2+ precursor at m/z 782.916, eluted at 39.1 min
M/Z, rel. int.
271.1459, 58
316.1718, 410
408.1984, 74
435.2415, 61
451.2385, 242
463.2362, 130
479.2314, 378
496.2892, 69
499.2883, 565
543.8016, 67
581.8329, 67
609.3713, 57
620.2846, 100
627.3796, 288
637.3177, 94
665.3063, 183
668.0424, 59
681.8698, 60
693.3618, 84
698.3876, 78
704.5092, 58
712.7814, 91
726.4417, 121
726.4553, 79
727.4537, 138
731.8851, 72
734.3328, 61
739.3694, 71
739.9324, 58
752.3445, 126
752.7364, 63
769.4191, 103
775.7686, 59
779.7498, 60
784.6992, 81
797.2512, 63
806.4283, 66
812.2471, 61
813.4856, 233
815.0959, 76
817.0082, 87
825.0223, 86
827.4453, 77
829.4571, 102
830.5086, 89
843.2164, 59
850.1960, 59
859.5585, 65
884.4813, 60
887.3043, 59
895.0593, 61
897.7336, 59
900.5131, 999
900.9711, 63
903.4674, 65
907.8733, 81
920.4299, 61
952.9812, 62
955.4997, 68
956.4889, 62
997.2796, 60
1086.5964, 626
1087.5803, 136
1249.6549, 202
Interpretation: AMLYWSSVKPAQAL
Probability correct: 99%
Calculated mass: 1563.8119 Da
Explained intensity: 59%
Backbone bonds with an ion: 8 of 13
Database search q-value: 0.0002
Order not fixed by the main ion series: A1-M2, P10-L14
Assigned peaks: 499.29: y5, 627.38: y6, 726.46: y7, 813.49: y8, 900.51: y9, 1086.60: y10, 543.80: y10 2+, 1249.65: y11, 681.87: y12 2+, 316.17: b3, 479.23: b4, 665.31: b5, 752.34: b6, 734.33: b6-H2O, 920.43: b8-H2O, 451.24: a4, 637.32: a5, 408.20: internal MLY, 463.24: internal LYW

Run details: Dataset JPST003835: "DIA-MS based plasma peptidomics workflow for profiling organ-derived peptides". Sample source (organism): Mus musculus. Experimental condition: material: liver; extract: endogenous peptide extract. Was there a digestion step? No, the peptides were measured without protease treatment. Data were collected on timsTOF HT.